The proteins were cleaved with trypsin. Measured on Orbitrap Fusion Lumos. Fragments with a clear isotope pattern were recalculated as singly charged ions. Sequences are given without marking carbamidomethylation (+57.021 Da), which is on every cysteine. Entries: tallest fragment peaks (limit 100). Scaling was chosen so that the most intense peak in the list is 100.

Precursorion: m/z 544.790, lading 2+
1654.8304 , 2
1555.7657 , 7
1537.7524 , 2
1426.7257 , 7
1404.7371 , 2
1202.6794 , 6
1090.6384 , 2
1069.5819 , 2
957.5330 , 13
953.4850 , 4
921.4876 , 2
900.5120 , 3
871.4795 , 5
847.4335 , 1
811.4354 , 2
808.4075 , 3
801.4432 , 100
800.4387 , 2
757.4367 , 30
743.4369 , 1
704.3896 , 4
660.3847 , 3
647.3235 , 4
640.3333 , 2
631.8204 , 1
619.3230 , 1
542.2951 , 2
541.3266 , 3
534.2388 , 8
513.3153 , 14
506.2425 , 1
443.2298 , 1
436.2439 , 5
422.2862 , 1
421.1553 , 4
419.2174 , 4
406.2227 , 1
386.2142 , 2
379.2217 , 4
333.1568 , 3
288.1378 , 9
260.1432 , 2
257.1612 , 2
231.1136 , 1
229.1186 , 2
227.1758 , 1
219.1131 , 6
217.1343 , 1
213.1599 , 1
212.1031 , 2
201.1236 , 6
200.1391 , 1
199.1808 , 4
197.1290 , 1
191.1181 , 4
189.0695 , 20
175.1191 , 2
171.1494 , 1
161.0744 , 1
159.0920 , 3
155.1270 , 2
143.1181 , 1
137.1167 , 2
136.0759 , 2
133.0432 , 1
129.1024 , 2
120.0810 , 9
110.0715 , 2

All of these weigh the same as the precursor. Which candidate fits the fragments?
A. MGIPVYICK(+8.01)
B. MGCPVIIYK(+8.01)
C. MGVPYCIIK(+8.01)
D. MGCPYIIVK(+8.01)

Option: C; peptide: MGVPYCIIK(+8.01).

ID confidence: near certain, 99%
What each peak is: 155.13 is y1 +K(+8.01), 541.33 is y4 +CII, 704.39 is y5 +Y, 801.44 is y6 +P, 900.51 is y7 +V, 957.53 is y8 +G, 189.07 is b2 +MG, 288.14 is b3 +V, 137.12 is y1-H2O, 161.07 is a2, 260.14 is a3, 197.13 is VP internal, 199.18 is II-CO internal, 227.18 is II internal, 421.16 is PYC internal, 534.24 is PYCI internal, 647.32 is PYCII internal, 133.04 is C(cam) immonium, 136.08 is Y immonium